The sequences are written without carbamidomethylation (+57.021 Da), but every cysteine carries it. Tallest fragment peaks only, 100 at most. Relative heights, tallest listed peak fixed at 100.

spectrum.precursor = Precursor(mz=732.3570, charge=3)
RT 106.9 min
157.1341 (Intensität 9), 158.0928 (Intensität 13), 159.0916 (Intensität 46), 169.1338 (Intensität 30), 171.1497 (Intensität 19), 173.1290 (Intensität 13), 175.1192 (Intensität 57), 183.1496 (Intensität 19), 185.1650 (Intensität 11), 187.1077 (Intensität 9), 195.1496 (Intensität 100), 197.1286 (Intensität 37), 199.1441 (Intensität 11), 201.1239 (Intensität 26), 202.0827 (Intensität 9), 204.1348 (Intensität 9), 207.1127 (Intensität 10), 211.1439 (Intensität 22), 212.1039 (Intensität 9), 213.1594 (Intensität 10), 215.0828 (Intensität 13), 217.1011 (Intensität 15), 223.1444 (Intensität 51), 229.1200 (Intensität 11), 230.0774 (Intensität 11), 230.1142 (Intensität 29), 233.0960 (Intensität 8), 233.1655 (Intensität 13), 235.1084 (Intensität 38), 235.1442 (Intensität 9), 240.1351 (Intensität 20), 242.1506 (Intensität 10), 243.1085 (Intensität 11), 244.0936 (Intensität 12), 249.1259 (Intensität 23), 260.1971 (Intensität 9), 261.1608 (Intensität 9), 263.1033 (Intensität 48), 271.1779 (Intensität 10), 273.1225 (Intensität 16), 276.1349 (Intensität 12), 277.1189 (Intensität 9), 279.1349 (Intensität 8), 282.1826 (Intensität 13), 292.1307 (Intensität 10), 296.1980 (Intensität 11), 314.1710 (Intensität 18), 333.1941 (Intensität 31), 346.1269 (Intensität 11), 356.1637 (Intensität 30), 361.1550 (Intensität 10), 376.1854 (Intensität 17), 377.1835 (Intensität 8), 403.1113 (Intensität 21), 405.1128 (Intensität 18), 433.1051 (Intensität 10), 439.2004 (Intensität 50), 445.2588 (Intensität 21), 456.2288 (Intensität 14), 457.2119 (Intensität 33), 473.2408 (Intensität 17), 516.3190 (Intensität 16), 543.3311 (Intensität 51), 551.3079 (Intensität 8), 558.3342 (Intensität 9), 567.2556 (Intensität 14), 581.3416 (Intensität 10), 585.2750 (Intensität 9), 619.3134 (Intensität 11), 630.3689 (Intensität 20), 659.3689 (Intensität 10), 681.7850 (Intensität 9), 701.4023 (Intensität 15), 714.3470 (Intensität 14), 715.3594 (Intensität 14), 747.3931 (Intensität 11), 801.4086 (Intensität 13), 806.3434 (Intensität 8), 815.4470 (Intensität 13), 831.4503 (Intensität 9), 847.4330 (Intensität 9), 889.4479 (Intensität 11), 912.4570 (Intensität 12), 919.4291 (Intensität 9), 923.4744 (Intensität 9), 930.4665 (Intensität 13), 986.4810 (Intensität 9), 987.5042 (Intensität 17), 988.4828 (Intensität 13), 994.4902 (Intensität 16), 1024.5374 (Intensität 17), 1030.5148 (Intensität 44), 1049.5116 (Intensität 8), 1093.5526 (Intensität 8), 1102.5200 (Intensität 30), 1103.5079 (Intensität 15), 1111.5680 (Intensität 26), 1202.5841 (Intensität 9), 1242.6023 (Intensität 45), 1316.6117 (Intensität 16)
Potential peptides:
- FDLFEKVDVN(deam)GDNASPLWK (0.95)
PTMs: deamidation on N10; Formula: C101H147N23O32; Error: -4.1 ppm; Matched intensity: 24%; Protein match: Glutathione peroxidase (gpx, Q4H1F9); Residues: 131-149; Observed mass: 2194.049 Da
Marked peaks: imm(W) = 159.0916, a2 = 235.1084, b2 = 263.1033, int. NAS = 273.1225, int. VDV = 314.1710, y2 = 333.1941, b3 = 376.1854, y4 = 543.3311, y5 = 630.3689, y6 = 701.4023, y7 = 815.4470, y8-H2O = 912.4570, y8 = 930.4665, y9 = 987.5042, b8 = 994.4902, b9 = 1093.5526, y10 = 1102.5200, y12 = 1316.6117

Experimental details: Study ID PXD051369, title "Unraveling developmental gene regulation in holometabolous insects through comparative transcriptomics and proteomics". The sample material stems from Bombyx mori. Sample conditions: material: whole animal; time: egg, freshly laid (white); stage: egg. The enzyme used for digestion was trypsin. The measurements used Orbitrap Exploris 480 as the mass spectrometer and HCD for fragmentation.